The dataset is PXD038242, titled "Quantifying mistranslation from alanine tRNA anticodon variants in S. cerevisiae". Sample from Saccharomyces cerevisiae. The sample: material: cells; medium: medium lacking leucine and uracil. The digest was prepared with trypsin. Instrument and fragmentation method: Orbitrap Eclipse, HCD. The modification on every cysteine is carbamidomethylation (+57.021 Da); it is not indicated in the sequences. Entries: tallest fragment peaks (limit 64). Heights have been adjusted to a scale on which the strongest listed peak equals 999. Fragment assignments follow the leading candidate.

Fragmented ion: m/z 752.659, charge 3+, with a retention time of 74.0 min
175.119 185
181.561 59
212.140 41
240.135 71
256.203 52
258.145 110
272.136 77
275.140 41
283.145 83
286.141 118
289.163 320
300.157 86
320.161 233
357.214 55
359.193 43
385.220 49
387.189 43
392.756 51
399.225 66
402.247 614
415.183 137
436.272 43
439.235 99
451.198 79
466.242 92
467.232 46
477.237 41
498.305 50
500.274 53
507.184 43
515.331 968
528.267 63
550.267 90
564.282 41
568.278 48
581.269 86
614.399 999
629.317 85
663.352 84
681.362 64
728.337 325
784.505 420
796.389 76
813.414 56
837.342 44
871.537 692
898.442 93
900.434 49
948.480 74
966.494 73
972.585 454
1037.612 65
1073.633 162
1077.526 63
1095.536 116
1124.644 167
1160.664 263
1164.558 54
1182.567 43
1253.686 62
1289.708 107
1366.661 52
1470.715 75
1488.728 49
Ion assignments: 175.119 y1, 466.242 y3, 581.269 y4, 728.337 y5, 898.442 y7, 837.342 b7
Likeliest peptide: EPNDSFFYENDGIFDYQR (90%)
Elemental formula: C102H134N24O35
Calculated monoisotopic mass: 2254.9443 Da
Bonds covered: 6 of 17
Source protein: RNA-binding protein MRN1 (MRN1, Q08925)
Residues: 83-100
Organism: Saccharomyces cerevisiae